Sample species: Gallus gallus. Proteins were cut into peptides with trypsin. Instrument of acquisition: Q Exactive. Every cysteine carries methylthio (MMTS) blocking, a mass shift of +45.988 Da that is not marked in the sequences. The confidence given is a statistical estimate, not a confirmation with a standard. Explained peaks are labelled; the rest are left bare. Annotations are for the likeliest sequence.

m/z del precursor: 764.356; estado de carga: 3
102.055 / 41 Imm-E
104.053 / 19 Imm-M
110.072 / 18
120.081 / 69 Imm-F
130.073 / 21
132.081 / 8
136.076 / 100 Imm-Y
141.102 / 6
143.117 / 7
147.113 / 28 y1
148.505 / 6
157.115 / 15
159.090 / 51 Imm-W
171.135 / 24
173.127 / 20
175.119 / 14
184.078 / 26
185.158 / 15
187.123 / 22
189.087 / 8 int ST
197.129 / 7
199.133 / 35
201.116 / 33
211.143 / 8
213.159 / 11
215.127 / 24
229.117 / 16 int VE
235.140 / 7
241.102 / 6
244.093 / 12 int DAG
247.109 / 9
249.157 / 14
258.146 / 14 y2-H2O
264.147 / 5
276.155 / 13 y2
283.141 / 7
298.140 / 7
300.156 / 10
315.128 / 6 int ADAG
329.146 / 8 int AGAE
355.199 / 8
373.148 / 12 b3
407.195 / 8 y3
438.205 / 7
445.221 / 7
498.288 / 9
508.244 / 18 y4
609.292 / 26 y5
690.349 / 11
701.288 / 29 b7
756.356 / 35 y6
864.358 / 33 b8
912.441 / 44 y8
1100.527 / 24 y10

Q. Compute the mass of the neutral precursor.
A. (m/z − 1.00728) × 3 = 2290.046 Da.

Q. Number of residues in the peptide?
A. Peptide length = 21 residues.

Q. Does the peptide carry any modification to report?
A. No reportable modification.

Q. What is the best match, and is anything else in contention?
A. WADAGAEYVVESTGVFTTMEK (secure, 99%)

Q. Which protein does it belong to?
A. Glyceraldehyde-3-phosphate dehydrogenase (GAPDH, P00356), residues 85 to 105.